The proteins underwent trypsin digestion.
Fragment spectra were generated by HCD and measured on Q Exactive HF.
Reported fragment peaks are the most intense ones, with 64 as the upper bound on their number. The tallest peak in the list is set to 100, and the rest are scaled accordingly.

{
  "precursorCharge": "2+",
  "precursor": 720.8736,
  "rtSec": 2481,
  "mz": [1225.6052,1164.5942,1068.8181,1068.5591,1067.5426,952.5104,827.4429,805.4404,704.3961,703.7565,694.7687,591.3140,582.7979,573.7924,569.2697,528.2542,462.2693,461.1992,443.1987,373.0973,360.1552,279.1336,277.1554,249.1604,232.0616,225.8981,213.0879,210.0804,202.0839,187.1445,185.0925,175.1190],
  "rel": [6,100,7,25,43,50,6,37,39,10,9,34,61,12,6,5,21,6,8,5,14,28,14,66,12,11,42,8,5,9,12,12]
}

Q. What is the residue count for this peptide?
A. It has 12 residues.

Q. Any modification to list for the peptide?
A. No, none to report.

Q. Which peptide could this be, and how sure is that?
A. YLPDFTLESSLR
Posterior probability: 99%

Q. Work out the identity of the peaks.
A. 1164.59: y10, 249.16: a2, 582.80: y10^2, 952.51: y8, 1067.54: y9, 213.09: internal PD, 704.40: y6, 805.44: y7, 591.31: y5, 462.27: y4, 277.16: b2, 360.16: internal PDF, 185.09: internal PD-28, 573.79: y10-18^2, 175.12: y1

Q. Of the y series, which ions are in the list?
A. y1, y4, y5, y6, y7, y8, y9 and y10.

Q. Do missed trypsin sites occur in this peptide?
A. No missed cleavages.

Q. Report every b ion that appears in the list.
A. b2.

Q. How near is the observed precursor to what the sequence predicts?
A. The theoretical m/z is 720.8721, which gives an error of +2.1 ppm.